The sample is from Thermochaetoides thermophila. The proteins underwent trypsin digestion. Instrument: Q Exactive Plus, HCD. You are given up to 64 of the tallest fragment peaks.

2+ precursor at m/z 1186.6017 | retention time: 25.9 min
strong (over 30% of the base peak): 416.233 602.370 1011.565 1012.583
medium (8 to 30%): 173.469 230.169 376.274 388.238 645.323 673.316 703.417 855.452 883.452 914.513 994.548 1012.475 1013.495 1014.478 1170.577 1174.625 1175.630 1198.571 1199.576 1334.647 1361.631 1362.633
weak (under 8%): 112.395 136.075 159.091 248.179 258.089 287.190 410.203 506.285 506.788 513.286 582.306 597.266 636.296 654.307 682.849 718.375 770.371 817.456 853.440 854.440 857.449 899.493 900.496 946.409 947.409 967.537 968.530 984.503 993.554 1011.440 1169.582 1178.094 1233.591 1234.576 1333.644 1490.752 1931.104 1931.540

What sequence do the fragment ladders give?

Precursor record: m/z 1186.6017 | charge 2+ | neutral mass 2371.189 Da.

The y-ion series, read from the C-terminus, with a start of 19.018 (water plus a proton):
y1 376.274: +357.256 = K(+229.16)
y3 602.370: +226.096 = maybe E + P; order not shown
y4 703.417: +101.047 = T
y5 817.456: +114.039 = N
y6 914.513: +97.057 = P
y7 1011.565: +97.052 = P
y8 1174.625: +163.060 = Y
Last y ion to whole peptide (MH+): 1197.57 = an unread stretch

The b-ion series, read from the N-terminus, with a start of 1.007 (one proton):
b1 287.190: +286.183 = G with the terminal +229.16
b2 416.233: +129.043 = E
b3 513.286: +97.053 = P
b4 673.316: +160.030 = C(+57.02)
b5 770.371: +97.055 = P
b6 883.452: +113.081 = L/I
b8 1198.571: +315.119 = maybe E + W; order not shown
b9 1361.631: +163.060 = Y

Together the steps give [TMT6plex]-GEPC[Carbamidomethyl]PL[315.119 Da]YPPNT[226.096 Da]K[TMT6plex], with each open stretch written as its mass. Any L could be I.

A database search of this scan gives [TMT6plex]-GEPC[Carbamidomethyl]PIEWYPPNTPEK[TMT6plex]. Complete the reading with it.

315.119: EW, 315.122 by calculation
226.096: PE, 226.095 by calculation
Total: 2371.192 Da calculated, 2371.189 Da from the precursor.

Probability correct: 99%
Ions assigned: 136.075 -> imm Y, 159.091 -> imm W, 230.169 -> whole tag, 258.089 -> internal PC[Carbamidomethyl], 287.190 -> b1, 376.274 -> y1, 388.238 -> a2, 410.203 -> internal PPNT, 416.233 -> b2, 513.286 -> b3, 597.266 -> internal PC[Carbamidomethyl]PIE, 602.370 -> y3, 636.296 -> internal PPNTPE, 645.323 -> a4, 673.316 -> b4, 703.417 -> y4, 770.371 -> b5, 817.456 -> y5, 855.452 -> a6, 883.452 -> b6, 914.513 -> y6, 993.554 -> y7-18, 994.548 -> y7-17, 1011.565 -> y7, 1170.577 -> a8, 1174.625 -> y8, 1175.630 -> y8 M+1, 1178.094 -> prec-17^2, 1198.571 -> b8, 1199.576 -> b8 M+1, 1333.644 -> a9, 1334.647 -> a9 M+1, 1361.631 -> b9, 1362.633 -> b9 M+1